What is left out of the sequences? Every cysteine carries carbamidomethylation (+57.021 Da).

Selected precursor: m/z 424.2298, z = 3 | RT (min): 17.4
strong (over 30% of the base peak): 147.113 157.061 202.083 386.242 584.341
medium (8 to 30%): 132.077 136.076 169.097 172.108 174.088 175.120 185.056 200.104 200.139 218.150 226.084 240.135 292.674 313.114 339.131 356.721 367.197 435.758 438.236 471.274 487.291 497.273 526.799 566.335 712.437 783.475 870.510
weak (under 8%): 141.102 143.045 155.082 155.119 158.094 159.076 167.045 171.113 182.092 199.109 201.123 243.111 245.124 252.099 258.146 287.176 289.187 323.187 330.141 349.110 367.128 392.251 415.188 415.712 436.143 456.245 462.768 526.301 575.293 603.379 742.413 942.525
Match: SNQASAKPTPAAK
Posterior probability: 0.99
Also possible: none
PTMs: none
Precursor mass error: -0.1 ppm
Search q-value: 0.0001
Residues whose order the peaks leave open: S1-N2
What each peak is:
mz,ion
141.102,PA-CO internal
147.113,y1
159.076,AS internal
169.097,PA internal
171.113,PT-CO internal
172.108,QA-CO internal
174.088,a2
185.056,b2-NH3
199.109,PT internal
200.104,QA internal
200.139,y2-H2O
201.123,y2-NH3
202.083,b2
218.150,y2
240.135,PAA internal
243.111,NQ internal
289.187,y3
292.674,y6(2+)
313.114,b3-NH3
330.141,b3
356.721,y7(2+)
367.197,PTPA internal
386.242,y4
435.758,y9(2+)
438.236,PTPAA internal
462.768,y10-NH3(2+)
471.274,y10(2+)
487.291,y5
526.301,y11-H2O(2+)
526.799,y11-NH3(2+)
566.335,y6-H2O
584.341,y6
712.437,y7
783.475,y8
870.510,y9

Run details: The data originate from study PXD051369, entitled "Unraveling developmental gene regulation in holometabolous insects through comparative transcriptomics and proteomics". The sample was prepared from Bombyx mori. Sample details: material: whole animal; time: egg, freshly laid (white); stage: egg. Proteins were subjected to digestion with trypsin. MS2 spectra: HCD, acquired on Orbitrap Exploris 480.